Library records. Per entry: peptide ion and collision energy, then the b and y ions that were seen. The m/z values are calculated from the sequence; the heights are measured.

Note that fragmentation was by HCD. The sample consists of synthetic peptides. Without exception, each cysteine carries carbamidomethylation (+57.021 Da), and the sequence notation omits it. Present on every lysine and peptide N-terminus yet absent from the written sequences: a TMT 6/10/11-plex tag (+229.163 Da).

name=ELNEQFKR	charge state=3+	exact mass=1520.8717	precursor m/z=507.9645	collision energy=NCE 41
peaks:
1163.673[50] y7+
990.509[160] b6+
936.546[60] y5+
843.441[260] b5+
715.382[490] b4+
586.340[769] b3+
582.340[410] y7++
525.798[110] y6++
472.297[579] b2+
468.777[50] y5++
404.256[330] y4++
359.213[869] b1+
340.226[50] y3++
175.119[999] y1+
//

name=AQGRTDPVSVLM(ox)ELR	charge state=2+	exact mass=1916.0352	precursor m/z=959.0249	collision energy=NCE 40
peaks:
1353.769[21] b11+
1240.685[41] b10+
1141.616[31] b9+
1059.587[31] y9+
1054.584[21] b8+
858.463[999] b6+
815.427[31] b13++
743.436[41] b5+
677.388[124] b11++
642.388[93] b4+
620.846[93] b10++
571.312[103] b9++
527.796[31] b8++
486.287[31] b3+
429.266[82] b2+
417.246[62] y3+
301.207[196] b1+
288.203[402] y2+
175.119[340] y1+
//

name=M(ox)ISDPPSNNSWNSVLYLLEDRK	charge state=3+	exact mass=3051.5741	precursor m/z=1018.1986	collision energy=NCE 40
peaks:
1764.985[64] y12+
1578.905[154] y11+
1464.862[269] y10+
1377.830[205] y9+
1288.604[64] b10+
1278.762[551] y8+
1181.124[371] y18++
1165.678[500] y7+
1132.597[179] y17++
1084.071[51] y16++
1002.615[320] y6+
973.486[102] b7+
889.530[218] y5+
882.996[64] y12++
789.956[51] y11++
789.401[115] b5+
776.446[141] y4+
732.935[90] y10++
692.349[999] b4+
647.404[243] y3+
639.885[90] y8++
583.343[51] y7++
577.322[102] b3+
532.377[615] y2+
501.811[38] y6++
490.290[115] b2+
377.206[307] b1+
376.276[628] y1+
324.206[64] y3++
266.692[410] y2++
//

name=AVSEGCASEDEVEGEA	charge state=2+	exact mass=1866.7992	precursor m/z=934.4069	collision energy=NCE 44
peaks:
1364.584[50] b11+
1235.541[310] b10+
1120.514[90] b9+
991.472[130] b8+
904.440[420] b7+
833.402[919] b6+
673.372[829] b5+
616.350[919] b4+
487.308[559] b3+
400.276[939] b2+
301.207[999] b1+
//

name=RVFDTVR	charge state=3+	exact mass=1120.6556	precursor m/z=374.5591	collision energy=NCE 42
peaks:
747.435[30] b4+
736.399[20] y6+
637.330[70] y5+
632.408[70] b3+
490.262[260] y4+
485.340[30] b2+
424.745[40] b5++
386.271[90] b1+
375.235[919] y3+
374.221[559] b4++
316.708[110] b3++
274.187[150] y2+
243.174[100] b2++
193.639[559] b1++
175.119[999] y1+
//

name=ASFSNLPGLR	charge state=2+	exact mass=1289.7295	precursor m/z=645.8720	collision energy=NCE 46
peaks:
1003.541[20] b8+
990.537[90] y9+
946.520[10] b7+
903.505[50] y8+
849.467[120] b6+
756.436[90] y7+
736.383[989] b5+
669.404[50] y6+
622.340[659] b4+
555.361[130] y5+
535.308[470] b3+
442.277[549] y4+
388.239[549] b2+
345.224[40] y3+
301.207[480] b1+
288.203[70] y2+
175.119[999] y1+
//

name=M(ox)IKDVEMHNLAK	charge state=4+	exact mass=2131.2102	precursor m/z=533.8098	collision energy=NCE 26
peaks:
729.896[154] b8++
674.440[307] y4+
661.367[384] b7++
595.846[384] b6++
586.321[154] b11+++
562.642[461] b10+++
560.397[384] y3+
524.947[999] b9+++
486.933[307] b8+++
481.791[154] b4++
471.773[230] y6++
447.313[692] y2+
406.253[77] y5++
376.276[230] y1+
//

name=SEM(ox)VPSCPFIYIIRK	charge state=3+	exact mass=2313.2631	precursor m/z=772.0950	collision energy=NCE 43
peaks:
1622.929[55] y11+
1278.814[139] y8+
1181.761[28] y7+
1036.464[28] b7+
1034.692[55] y6+
921.608[166] y5+
876.433[28] b6+
811.968[166] y11++
763.442[55] y10++
758.545[55] y4+
719.926[83] y9++
692.349[194] b4+
645.461[83] y3+
639.910[222] y8++
593.280[194] b3+
532.377[55] y2+
461.308[28] y5++
446.245[694] b2+
376.276[999] y1+
317.202[361] b1+
//

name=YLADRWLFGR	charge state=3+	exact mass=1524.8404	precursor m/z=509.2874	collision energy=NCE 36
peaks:
834.473[10] y6+
692.382[569] b4+
678.372[539] y5+
676.372[240] b9++
647.861[180] b8++
577.355[220] b3+
574.327[240] b7++
567.314[160] y9++
517.785[120] b6++
510.772[60] y8++
506.318[270] b2+
492.293[470] y4+
475.254[40] y7++
424.745[420] b5++
417.740[999] y6++
393.234[240] b1+
379.209[460] y3+
246.650[10] y4++
232.140[130] y2+
175.119[300] y1+
//

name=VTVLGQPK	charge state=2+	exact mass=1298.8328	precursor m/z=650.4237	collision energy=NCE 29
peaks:
971.609[629] y7+
870.561[200] y6+
827.519[689] b6+
771.493[460] y5+
699.460[170] b5+
658.409[589] y4+
642.439[609] b4+
601.387[80] y3+
529.355[450] b3+
473.328[999] y2+
430.286[210] b2+
376.276[30] y1+
329.239[519] b1+
//

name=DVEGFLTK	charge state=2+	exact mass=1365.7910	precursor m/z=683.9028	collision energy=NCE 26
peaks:
1022.608[370] y7+
991.530[180] b7+
923.540[440] y6+
890.482[330] b6+
794.497[819] y5+
777.398[420] b5+
737.476[190] y4+
630.330[260] b4+
590.407[440] y3+
573.308[999] b3+
477.323[589] y2+
462.274[10] y6++
444.266[629] b2+
376.276[599] y1+
345.197[929] b1+
//

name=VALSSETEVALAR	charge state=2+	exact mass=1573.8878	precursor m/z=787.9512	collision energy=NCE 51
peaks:
1046.557[90] b8+
917.514[70] b7+
816.466[320] b6+
687.424[270] b5+
658.388[40] y6+
600.392[260] b4+
529.346[140] y5+
513.360[460] b3+
430.277[120] y4+
400.276[769] b2+
359.240[60] y3+
329.239[949] b1+
246.156[190] y2+
175.119[999] y1+
//

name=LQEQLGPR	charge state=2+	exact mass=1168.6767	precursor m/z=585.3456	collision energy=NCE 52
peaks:
827.437[50] y7+
728.414[260] b4+
699.378[40] y6+
600.355[689] b3+
570.336[140] y5+
471.313[949] b2+
442.277[110] y4+
343.254[999] b1+
329.193[210] y3+
272.172[200] y2+
175.119[460] y1+
//